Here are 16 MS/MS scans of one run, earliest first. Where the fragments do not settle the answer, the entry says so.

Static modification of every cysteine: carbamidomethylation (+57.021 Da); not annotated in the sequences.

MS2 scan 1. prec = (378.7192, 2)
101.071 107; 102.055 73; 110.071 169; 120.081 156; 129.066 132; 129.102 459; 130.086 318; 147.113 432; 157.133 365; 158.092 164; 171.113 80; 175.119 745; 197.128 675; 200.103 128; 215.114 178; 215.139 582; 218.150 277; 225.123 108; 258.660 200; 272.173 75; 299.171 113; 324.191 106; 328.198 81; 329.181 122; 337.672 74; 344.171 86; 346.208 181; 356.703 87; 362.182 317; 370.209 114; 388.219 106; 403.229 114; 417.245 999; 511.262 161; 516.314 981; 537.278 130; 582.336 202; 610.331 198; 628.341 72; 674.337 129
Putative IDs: no confident match

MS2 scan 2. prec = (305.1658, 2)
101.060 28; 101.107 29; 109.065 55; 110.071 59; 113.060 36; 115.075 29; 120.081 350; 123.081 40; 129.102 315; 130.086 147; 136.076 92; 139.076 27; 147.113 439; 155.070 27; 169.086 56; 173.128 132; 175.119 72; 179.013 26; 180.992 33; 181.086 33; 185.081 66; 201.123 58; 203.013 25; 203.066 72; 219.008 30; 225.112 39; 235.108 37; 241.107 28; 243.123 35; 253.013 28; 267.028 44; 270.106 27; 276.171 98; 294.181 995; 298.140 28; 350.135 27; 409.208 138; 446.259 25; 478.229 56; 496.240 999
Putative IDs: no reliable match

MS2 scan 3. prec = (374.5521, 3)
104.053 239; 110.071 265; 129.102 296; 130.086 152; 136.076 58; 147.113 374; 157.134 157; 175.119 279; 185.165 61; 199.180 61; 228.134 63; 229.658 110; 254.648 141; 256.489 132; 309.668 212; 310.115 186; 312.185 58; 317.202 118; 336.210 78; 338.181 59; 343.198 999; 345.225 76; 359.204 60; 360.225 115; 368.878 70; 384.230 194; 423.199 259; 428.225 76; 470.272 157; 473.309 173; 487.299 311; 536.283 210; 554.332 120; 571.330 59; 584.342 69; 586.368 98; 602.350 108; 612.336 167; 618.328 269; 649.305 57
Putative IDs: unassigned

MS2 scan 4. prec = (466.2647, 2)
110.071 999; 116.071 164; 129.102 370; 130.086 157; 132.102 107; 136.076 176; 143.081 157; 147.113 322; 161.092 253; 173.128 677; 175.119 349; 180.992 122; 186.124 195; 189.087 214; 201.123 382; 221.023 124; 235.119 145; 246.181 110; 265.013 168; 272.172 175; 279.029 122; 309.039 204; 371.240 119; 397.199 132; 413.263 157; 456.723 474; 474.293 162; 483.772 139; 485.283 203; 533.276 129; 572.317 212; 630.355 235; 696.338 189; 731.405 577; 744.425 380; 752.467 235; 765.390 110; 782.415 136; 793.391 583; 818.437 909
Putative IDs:
1. ISTGNNVVK | 0.90
Residues whose order the peaks leave open: G4-V7
Fragment matches:
- y1, 147.113
- y2, 246.181
- y6, 630.355
- y7, 731.405
- y8, 818.437
- b2, 201.123
- y1-H2O, 129.102
- y1-NH3, 130.086
- a2, 173.128

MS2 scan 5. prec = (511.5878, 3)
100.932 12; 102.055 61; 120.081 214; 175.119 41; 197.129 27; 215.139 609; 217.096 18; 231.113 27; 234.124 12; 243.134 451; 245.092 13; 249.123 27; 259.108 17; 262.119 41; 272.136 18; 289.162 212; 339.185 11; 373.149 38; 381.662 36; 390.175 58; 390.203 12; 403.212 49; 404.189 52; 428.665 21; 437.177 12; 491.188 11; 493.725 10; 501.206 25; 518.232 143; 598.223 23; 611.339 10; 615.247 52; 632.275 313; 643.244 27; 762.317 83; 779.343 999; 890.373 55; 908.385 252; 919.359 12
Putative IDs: no confident match
A peptide near this m/z would explain some peaks: LEFNNDNR (2+, m/z 511.24): y1 175.119, b2 243.134, y2 289.162, b3 390.203, y3 404.189, y4 518.232, y5 632.275, y6 779.343, y7 908.385

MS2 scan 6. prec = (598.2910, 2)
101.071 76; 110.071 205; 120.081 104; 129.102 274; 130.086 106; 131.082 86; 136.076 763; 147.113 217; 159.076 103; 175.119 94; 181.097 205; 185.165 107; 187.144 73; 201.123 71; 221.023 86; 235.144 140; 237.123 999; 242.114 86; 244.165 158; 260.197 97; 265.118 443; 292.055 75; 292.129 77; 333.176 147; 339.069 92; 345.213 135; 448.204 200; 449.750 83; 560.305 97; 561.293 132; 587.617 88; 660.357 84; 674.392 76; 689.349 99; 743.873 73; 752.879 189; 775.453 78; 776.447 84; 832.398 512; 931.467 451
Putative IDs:
1. TYVGCNGVTPK | 0.90
Residues whose order the peaks leave open: T1-Y2, G4-V8
Fragment matches:
- y1, 147.113
- y2, 244.165
- y3, 345.213
- y8, 832.398
- y9, 931.467
- b2, 265.118
- y1-H2O, 129.102
- y1-NH3, 130.086
- a2, 237.123
- int. VT, 201.123
- imm Y, 136.076

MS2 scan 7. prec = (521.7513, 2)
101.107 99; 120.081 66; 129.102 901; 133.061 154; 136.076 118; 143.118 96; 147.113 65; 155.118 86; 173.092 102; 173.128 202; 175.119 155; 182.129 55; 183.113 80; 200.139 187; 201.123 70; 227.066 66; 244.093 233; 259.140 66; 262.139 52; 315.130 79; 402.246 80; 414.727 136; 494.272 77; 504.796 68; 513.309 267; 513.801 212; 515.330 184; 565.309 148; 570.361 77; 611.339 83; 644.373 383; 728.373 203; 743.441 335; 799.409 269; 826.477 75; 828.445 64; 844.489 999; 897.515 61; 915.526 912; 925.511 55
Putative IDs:
1. DQAYAYGVR | 0.95
Residues whose order the peaks leave open: D1-Q2, Y6-V8
Fragment matches:
- y1, 175.119
- y4, 494.272
- y5, 565.309
- y6, 728.373
- y7, 799.409
- b2, 244.093
- b3, 315.130
- b2-NH3, 227.066
- imm Y, 136.076
Another precursor seems to contribute: KATVELLNR (2+, m/z 522.31): b2 200.139, y3 402.246, y4 515.330, y5 644.373, y6 743.441, y7 844.489, y8 915.526

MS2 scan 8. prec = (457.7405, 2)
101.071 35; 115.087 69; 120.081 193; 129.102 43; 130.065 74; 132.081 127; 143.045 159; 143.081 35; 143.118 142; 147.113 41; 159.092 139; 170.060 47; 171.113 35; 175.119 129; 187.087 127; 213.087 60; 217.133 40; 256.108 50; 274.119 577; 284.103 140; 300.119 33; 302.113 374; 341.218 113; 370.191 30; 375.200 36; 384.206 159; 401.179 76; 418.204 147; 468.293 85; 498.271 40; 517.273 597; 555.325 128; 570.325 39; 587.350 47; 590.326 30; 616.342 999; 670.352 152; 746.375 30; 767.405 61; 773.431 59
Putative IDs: not identified

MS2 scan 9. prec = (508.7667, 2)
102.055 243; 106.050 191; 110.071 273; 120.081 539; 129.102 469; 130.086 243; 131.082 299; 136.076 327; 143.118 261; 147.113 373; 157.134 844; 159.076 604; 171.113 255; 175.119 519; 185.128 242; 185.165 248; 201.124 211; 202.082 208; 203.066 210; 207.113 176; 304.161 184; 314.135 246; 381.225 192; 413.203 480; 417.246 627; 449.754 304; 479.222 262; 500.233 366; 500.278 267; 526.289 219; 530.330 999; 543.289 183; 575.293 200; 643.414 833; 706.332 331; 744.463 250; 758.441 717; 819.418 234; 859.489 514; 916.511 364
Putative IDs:
1. TDPVSWRR | 0.50
2. none of these | 0.50
Fragment matches:
- y1, 175.119
- b3, 314.135
- b4, 413.203
- b5, 500.233
- y3-NH3, 500.278

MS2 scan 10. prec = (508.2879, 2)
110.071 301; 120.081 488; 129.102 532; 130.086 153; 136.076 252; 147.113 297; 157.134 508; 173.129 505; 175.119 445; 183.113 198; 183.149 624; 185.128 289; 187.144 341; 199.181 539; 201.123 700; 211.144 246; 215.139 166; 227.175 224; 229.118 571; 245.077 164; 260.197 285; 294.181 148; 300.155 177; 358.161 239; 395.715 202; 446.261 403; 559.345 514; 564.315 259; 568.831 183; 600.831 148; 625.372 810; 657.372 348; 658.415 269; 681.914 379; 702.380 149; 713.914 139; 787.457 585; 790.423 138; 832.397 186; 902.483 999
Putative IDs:
1. IDEVLGELK | 0.99
Residues whose order the peaks leave open: G6-E7
Fragment matches:
- y1, 147.113
- y2, 260.197
- y4, 446.261
- y5, 559.345
- y6, 658.415
- y7, 787.457
- y8, 902.483
- b2, 229.118
- b3, 358.161
- y1-H2O, 129.102
- y1-NH3, 130.086
- a2, 201.123
- int. LGE, 300.155

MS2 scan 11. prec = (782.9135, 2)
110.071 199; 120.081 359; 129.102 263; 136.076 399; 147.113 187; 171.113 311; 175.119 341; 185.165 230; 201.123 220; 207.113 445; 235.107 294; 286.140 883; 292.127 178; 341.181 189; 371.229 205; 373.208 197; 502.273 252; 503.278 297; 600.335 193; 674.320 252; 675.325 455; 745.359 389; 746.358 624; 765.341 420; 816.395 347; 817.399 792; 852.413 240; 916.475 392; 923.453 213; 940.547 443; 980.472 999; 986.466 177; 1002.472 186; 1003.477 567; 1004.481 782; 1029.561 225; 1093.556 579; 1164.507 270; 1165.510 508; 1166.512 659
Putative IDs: unassigned

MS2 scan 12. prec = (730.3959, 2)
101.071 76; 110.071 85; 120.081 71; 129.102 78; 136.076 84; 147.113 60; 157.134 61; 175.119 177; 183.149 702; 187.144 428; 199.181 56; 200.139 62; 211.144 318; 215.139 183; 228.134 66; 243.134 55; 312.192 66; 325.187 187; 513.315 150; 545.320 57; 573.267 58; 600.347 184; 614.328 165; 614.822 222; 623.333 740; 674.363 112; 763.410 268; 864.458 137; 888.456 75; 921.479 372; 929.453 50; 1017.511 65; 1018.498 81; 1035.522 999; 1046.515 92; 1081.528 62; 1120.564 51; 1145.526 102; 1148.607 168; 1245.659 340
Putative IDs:
1. TLPINGTYSPLQR | 0.99
Residues whose order the peaks leave open: T1-L2, P10-Q12
Fragment matches:
- y1, 175.119
- y4, 513.315
- y5, 600.347
- y6, 763.410
- y7, 864.458
- y8, 921.479
- y9, 1035.522
- y10, 1148.607
- y11, 1245.659
- y11^2, 623.333
- b2, 215.139
- b3, 312.192
- y9-H2O, 1017.511
- y9-NH3, 1018.498
- y11-H2O^2, 614.328
- y11-NH3^2, 614.822
- a2, 187.144
- int. LP-CO, 183.149
- int. IN-CO, 200.139
- int. LP, 211.144
- int. IN, 228.134
- int. PIN, 325.187
- imm Q, 101.071
- imm Y, 136.076

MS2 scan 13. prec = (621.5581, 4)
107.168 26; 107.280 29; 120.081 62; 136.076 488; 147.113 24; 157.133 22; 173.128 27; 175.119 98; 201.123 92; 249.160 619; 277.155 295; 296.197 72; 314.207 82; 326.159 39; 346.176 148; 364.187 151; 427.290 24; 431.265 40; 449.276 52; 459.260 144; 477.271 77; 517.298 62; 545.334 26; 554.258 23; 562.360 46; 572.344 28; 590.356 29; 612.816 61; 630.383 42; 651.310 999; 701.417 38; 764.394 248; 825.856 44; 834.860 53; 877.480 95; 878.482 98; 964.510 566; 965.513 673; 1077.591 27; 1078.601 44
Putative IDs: unidentified
A peptide near this m/z would explain some peaks: YLSLLPYTDR (2+, m/z 620.83): y1 175.119, b2 277.155, b3 364.187, b4 477.271, y4 554.258, b5 590.356, y5 651.310, y6 764.394, y7 877.480, y8 964.510, y9 1077.591

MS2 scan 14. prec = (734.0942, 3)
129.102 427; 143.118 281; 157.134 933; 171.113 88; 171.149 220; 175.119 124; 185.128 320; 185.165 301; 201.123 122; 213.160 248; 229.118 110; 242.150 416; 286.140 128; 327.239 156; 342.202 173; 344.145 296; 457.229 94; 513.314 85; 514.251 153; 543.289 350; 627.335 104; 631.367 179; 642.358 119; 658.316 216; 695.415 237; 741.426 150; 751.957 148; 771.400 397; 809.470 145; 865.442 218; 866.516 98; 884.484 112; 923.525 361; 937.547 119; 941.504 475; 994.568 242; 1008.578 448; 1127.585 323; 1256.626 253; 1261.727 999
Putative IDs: not identified

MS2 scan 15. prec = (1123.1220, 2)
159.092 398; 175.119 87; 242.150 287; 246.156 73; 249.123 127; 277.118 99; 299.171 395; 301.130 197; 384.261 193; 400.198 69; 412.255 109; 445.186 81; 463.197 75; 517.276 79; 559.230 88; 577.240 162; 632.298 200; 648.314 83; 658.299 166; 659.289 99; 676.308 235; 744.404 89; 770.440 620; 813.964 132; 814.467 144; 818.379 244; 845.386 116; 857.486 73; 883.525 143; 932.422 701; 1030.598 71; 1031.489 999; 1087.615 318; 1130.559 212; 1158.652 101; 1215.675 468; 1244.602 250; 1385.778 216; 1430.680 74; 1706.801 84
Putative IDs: no reliable match

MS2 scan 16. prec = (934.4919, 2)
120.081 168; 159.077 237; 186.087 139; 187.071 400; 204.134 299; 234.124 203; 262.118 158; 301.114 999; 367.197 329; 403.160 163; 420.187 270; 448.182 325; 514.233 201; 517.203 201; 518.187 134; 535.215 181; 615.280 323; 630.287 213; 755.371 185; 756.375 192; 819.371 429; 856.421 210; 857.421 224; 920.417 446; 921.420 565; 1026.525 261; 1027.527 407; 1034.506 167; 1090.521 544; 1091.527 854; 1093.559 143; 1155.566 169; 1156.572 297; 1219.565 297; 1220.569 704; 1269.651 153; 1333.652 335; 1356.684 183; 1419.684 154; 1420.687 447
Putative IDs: unassigned

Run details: The protease used was trypsin. Instrument: Orbitrap Exploris 480; fragmentation: HCD.